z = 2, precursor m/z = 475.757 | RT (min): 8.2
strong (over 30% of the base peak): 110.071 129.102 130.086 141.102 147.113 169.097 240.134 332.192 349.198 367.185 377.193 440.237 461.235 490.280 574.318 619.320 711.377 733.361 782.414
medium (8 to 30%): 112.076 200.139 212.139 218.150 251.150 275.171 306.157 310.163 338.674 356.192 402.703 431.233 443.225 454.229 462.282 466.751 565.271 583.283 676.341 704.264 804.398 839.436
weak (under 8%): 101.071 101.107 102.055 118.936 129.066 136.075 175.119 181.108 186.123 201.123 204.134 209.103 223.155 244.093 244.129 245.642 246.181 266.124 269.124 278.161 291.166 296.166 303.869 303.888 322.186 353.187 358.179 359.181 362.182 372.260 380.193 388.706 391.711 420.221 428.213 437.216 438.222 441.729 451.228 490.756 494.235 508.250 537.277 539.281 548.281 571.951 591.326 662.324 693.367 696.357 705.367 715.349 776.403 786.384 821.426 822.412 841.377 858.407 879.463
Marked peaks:
K immonium	101.107
E immonium	102.055
H immonium	110.071
y1-H2O	129.102
y1-NH3	130.086
y1	147.113
AH-CO internal	181.108
y2-H2O	200.139
y2-NH3	201.123
AH internal	209.103
y2	218.150
EN internal	244.093
b5(2+)	245.642
AHP internal	306.157
b6(2+)	310.163
y3	332.192
a4	349.198
b7-H2O(2+)	358.179
b4-H2O	359.181
b7(2+)	367.185
b4	377.193
b8(2+)	402.703
IENA internal	428.213
y8-H2O(2+)	431.233
y8(2+)	440.237
y4-H2O	443.225
PIEN internal	454.229
y4	461.235
a5	462.282
p-H2O(2+)	466.751
b5	490.280
y5	574.318
a6	591.326
b6	619.320
a7	705.367
b7-H2O	715.349
b7	733.361
a8	776.403
b8-H2O	786.384
b8	804.398
y8	879.463
Sequence: AAHPIENAK
How sure: weak, 55%
Close rivals: AAHIPENAK - very weak, 15%
The peaks leave doubt about the order of one residue pair.
Precursor neutral mass: 949.499 Da

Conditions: The sample under study is from Homo sapiens. The sample: material: right atrium biopsy; clinical group: mitral valve regurgitation; fraction: 2. The proteins had been digested by trypsin. Which instrument and fragmentation? Q Exactive and HCD.